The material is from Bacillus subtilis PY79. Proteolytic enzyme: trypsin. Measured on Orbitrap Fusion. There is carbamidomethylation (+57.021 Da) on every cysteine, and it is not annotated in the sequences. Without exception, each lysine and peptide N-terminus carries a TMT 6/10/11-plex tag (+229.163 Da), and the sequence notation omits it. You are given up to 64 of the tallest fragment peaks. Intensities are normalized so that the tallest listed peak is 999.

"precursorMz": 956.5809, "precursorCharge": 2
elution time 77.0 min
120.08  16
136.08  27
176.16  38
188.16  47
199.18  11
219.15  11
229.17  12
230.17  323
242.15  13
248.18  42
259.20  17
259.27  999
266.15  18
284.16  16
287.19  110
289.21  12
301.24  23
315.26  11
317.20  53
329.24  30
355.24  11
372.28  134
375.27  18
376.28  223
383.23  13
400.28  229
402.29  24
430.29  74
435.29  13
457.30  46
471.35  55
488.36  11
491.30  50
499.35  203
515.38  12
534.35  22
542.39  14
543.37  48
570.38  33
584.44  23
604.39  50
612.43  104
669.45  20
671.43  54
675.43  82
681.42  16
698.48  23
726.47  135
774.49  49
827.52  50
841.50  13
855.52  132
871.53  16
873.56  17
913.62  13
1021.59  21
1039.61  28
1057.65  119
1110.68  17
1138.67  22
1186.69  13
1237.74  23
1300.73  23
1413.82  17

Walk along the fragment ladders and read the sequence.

The precursor appears at m/z 956.5809 with charge 2+; its neutral mass is 1911.147 Da.

From a start of water plus a proton (19.018), the y ions read from the C-terminal end:
y1 376.28: +357.26 = K(+229.16)
y2 491.30: +115.02 = D
y3 604.39: +113.09 = L/I
y4 675.43: +71.04 = A
y5 774.49: +99.06 = V
y6 873.56: +99.07 = V
y8 1057.65: +184.09 = possibly P + S
y9 1186.69: +129.04 = E
y10 1300.73: +114.04 = N
y11 1413.82: +113.09 = L/I
Remaining mass between the last y ion and MH+: 498.33 = possibly L/I + R, after taking off the terminal +229.16

b series, read from the N-terminus, starting from a proton (1.007):
b1 287.19: +286.18 = G with the terminal +229.16
b2 400.28: +113.09 = L/I
b3 499.35: +99.07 = V
b4 612.43: +113.08 = L/I
b5 726.47: +114.04 = N
b6 855.52: +129.05 = E
b8 1039.61: +184.09 = possibly P + S
b9 1138.67: +99.06 = V
b10 1237.74: +99.07 = V

The steps fix GLVLNE<184.09>VVALDK, where a mass stands for residues that they leave open. Mass does not tell L from I, so L stands for either.

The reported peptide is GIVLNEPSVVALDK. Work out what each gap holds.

The gap of 184.09 is PS, calculated 184.085.
The peptide's calculated mass is 1911.145 Da.

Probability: 0.99
Annotation: 230.17: tag ion, 259.20: a1, 266.15: internal-PSV-H2O, 284.16: internal-PSV, 287.19: b1, 372.28: a2, 376.28: y1, 383.23: internal-PSVV, 400.28: b2, 471.35: a3, 491.30: y2, 499.35: b3, 584.44: a4, 604.39: y3, 612.43: b4, 675.43: y4, 698.48: a5, 726.47: b5, 774.49: y5, 827.52: a6, 855.52: b6, 873.56: y6, 1021.59: b8-H2O, 1039.61: b8, 1057.65: y8, 1110.68: a9, 1138.67: b9, 1186.69: y9, 1237.74: b10, 1300.73: y10, 1413.82: y11